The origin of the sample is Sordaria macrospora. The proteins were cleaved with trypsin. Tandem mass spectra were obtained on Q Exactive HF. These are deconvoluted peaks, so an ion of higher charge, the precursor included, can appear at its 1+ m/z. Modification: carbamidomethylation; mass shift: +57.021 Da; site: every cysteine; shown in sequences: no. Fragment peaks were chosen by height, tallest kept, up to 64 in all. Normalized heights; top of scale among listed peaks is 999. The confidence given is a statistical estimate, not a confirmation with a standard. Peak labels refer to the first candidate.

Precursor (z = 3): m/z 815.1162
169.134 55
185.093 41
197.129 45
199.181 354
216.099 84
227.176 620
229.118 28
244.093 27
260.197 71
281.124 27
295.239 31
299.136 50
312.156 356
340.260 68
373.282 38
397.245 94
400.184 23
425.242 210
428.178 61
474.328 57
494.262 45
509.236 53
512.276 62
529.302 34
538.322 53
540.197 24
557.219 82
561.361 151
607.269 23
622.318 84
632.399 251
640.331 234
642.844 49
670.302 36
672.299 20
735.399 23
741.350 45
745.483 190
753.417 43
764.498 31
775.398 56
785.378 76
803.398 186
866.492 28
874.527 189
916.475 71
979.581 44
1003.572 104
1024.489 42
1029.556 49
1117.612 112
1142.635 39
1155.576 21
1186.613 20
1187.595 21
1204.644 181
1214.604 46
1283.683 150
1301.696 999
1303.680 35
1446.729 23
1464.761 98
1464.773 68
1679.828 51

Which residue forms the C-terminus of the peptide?
K, that is, lysine.

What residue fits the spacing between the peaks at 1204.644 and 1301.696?
Gap: 97.052 | Match: proline (P) | Residue mass: 97.053

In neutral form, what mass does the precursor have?
2442.327 Da, from (m/z − 1.00728) × 3.

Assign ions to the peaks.
260.197 (y2 +LK), 373.282 (y3 +L), 474.328 (y4 +T), 561.361 (y5 +S), 632.399 (y6 +A), 745.483 (y7 +L), 874.527 (y8 +E), 1003.572 (y9 +E), 1117.612 (y10 +N), 1204.644 (y11 +S), 1301.696 (y12 +P), 1464.761 (y13 +Y), 227.176 (b2 +IL), 340.260 (b3 +I), 764.498 (b7), 979.581 (b9 +SQ), 1283.683 (y12-18), 642.844 (y12-17^2+), 199.181 (a2), 169.134 (internal PV-28), 185.093 (internal PS), 197.129 (internal PV), 216.099 (internal SQ), 229.118 (internal DL), 244.093 (internal NE), 281.124 (internal PSN-18), 299.136 (internal PSN), 312.156 (internal PVD), 425.242 (internal IPVD), 428.178 (internal PSNE), 512.276 (internal PVDLS), 557.219 (internal PSNEE), 640.331 (internal PVDLSQ), 670.302 (internal PSNEEL)

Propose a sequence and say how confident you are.
ILIPVDLSQYPSNEELASTLLK
P(correct): 99%

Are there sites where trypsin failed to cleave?
None present.

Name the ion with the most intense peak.
The ion observed at m/z 1301.696 is y12. It represents the last 12 residues (PSNEELASTLLK), charge 1+.

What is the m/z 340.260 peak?
Ion b3 is the peak at m/z 340.260: the first 3 residues (ILI), charge 1+.

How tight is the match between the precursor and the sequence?
The computed m/z is 815.1159; the error is therefore +0.4 ppm.